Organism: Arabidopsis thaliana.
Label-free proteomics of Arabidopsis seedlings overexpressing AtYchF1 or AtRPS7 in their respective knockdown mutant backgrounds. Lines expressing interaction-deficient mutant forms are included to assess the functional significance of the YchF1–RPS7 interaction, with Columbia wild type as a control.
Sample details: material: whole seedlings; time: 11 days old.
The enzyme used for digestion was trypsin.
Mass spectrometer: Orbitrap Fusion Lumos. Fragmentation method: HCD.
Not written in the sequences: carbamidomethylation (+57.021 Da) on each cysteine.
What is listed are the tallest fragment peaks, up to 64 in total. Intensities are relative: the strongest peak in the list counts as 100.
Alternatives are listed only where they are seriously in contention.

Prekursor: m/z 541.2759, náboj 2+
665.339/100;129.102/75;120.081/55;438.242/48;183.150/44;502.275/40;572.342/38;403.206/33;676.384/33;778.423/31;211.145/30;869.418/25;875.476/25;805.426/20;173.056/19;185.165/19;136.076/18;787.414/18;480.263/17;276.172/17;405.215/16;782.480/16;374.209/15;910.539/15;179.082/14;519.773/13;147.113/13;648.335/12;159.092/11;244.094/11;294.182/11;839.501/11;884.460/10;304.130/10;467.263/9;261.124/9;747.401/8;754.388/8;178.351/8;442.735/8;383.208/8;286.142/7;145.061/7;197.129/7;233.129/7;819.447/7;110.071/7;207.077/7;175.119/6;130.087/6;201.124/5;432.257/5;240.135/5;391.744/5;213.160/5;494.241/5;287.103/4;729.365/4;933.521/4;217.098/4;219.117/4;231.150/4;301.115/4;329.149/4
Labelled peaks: 665.339 is y6; 438.242 is y8^2+; 502.275 is y5; 403.206 is y4; 778.423 is y7; 875.476 is y8; 136.076 is imm. Y; 374.209 is internal PIY; 179.082 is a1; 304.130 is b2; 207.077 is b1; 175.119 is y1
First choice: [+43.0058]-YPIYVGGNR, probability 85%
PTMs: carbamylation on the N-terminus
Elemental formula: C49H72N14O14
Calculated mass: 1080.5352 Da
Error: +1.9 ppm
Bond coverage: 6 of 8